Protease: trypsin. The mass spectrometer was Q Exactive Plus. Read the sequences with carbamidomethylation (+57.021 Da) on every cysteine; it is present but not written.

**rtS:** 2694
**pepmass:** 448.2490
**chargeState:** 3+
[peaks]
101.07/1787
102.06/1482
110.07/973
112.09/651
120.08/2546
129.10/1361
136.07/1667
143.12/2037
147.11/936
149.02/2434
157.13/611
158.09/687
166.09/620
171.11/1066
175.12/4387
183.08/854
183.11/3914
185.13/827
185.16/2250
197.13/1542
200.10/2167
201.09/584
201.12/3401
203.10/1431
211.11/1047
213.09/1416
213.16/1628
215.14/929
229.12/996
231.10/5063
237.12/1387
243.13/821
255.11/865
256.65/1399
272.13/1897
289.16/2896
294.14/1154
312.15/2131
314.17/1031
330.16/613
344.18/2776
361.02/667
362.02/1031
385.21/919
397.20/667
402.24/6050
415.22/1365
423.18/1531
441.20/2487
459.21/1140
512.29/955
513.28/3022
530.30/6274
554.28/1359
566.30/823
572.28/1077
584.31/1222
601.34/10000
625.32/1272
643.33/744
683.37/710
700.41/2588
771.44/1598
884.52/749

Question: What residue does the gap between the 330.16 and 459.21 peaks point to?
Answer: The separation is 129.05, consistent with glutamate (E) at residue mass 129.04.

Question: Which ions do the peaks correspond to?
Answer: 101.07 -> imm. Q, 102.06 -> a1, 112.09 -> imm. R-17, 143.12 -> int(AV-28), 157.13 -> int(LA-28), 158.09 -> y1-17, 171.11 -> int(AV), 175.12 -> y1, 185.13 -> int(LA), 200.10 -> int(AQ), 201.12 -> a2, 203.10 -> int(TE-28), 211.11 -> b2-18, 213.09 -> int(TE-18), 215.14 -> int(EL-28), 229.12 -> b2, 231.10 -> int(TE), 243.13 -> int(EL), 272.13 -> y2-17, 289.16 -> y2, 312.15 -> b3-18, 314.17 -> int(ELA), 330.16 -> b3, 344.18 -> int(TEL), 385.21 -> y3-17, 402.24 -> y3, 415.22 -> int(TELA), 441.20 -> b4-18, 459.21 -> b4, 512.29 -> y4-18, 513.28 -> y4-17, 530.30 -> y4, 554.28 -> b5-18, 584.31 -> y5-17, 601.34 -> y5, 625.32 -> b6-18, 643.33 -> b6, 700.41 -> y6, 771.44 -> y7, 884.52 -> y8

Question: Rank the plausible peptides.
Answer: EVTELAVAQLNR (99%)

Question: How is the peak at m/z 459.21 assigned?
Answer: The ion b4 accounts for m/z 459.21: the first 4 residues (EVTE), charge 1+.

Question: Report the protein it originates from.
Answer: ABC transporter domain-containing protein (PHATRDRAFT_27838, B7G0T6), residues 292 to 303.

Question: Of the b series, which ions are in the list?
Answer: b2, b3, b4 and b6.